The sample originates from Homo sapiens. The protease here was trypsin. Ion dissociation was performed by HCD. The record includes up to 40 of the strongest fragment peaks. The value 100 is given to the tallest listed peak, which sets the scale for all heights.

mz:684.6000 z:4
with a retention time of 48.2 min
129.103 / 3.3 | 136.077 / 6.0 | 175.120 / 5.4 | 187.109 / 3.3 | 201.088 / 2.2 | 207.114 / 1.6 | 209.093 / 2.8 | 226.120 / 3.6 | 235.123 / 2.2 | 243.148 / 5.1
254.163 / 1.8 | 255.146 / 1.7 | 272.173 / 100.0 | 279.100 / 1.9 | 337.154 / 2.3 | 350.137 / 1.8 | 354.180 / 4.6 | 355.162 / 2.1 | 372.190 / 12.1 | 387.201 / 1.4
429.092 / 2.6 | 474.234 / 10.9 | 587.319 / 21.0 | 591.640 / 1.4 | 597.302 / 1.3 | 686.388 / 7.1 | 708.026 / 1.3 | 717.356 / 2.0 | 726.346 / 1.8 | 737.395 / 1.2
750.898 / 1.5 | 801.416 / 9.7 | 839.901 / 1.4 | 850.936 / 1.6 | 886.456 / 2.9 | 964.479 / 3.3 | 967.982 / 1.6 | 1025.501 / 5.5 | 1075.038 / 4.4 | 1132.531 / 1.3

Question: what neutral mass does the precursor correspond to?
2734.371 Da. Working: subtract the proton mass 1.00728 from the m/z, then multiply by 4.

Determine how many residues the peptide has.
The peptide has 24 residues.

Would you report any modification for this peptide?
Negative.

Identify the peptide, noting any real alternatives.
1) NKEPGAEEKFKEIAEAYDVLSDPR - high

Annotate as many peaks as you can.
175.12 = y1; 272.17 = y2; 387.20 = y3; 474.23 = y4; 587.32 = y5; 686.39 = y6; 801.42 = y7; 964.48 = y8; 243.15 = b2; 372.19 = b3; 235.12 = b4 2+; 597.30 = b6; 726.35 = b7; 750.90 = b13 2+; 850.94 = b15 2+; 886.46 = b16 2+; 967.98 = b17 2+; 1025.50 = b18 2+; 1075.04 = b19 2+; 254.16 = y2-H2O; 255.15 = y2-NH3; 226.12 = b2-NH3; 354.18 = b3-H2O; 355.16 = b3-NH3; 201.09 = internal AE; 279.10 = internal YD; 350.14 = internal AYD; 136.08 = imm Y